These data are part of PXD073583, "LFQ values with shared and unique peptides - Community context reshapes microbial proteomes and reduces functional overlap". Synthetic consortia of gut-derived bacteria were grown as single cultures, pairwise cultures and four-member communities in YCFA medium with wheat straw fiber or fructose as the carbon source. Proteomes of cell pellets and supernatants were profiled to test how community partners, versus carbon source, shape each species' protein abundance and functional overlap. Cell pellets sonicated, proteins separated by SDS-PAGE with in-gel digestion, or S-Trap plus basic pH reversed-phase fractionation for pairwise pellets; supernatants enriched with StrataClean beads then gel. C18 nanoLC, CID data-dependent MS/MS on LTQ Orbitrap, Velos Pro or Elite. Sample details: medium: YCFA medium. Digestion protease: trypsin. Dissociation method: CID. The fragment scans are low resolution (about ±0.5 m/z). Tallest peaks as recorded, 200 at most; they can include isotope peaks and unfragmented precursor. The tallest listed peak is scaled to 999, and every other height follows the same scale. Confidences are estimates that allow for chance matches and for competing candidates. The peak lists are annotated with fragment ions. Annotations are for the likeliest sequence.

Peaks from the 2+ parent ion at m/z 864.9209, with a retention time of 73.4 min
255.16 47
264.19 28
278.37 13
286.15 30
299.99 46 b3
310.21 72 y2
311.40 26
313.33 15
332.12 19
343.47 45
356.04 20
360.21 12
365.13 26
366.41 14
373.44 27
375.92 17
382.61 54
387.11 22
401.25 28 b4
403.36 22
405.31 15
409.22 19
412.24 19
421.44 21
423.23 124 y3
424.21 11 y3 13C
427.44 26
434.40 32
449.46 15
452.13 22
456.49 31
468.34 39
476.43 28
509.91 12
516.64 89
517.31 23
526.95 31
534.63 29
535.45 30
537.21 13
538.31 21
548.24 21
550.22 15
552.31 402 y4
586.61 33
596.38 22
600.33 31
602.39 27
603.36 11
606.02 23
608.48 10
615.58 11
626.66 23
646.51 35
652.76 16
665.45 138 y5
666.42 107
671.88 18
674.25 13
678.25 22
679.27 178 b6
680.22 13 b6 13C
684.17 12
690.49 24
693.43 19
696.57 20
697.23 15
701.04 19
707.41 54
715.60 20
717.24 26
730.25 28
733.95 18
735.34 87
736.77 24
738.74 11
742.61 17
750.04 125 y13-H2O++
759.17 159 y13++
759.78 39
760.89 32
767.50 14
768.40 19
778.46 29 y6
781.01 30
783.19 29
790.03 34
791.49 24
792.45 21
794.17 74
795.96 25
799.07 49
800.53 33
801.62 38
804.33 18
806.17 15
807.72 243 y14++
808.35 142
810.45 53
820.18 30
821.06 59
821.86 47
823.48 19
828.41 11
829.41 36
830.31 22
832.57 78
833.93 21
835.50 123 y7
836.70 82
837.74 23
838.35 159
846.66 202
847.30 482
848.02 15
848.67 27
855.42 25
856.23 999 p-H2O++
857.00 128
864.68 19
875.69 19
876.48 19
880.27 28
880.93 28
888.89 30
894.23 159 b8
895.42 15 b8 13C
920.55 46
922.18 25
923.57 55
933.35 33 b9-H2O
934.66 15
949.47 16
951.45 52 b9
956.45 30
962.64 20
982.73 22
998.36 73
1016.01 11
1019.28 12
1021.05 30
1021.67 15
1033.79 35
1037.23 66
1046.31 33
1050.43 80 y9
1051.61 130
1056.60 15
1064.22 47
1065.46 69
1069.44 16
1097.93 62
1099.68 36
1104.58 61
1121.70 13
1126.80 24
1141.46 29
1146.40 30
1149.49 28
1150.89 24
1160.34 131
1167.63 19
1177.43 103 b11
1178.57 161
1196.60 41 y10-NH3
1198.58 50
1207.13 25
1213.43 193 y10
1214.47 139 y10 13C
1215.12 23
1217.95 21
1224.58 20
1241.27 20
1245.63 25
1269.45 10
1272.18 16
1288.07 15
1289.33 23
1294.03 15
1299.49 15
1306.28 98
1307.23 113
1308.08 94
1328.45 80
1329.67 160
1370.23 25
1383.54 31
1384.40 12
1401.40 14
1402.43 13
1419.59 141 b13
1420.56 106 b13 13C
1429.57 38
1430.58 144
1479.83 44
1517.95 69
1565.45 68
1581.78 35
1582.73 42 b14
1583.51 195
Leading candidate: DPSTDYQSGLLELYK
Match probability: 0.99
Also possible: -
Calculated monoisotopic mass: 1727.8254 Da; Mass error: +1.1 ppm; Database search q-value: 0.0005; Species: Butyrivibrio fibrisolvens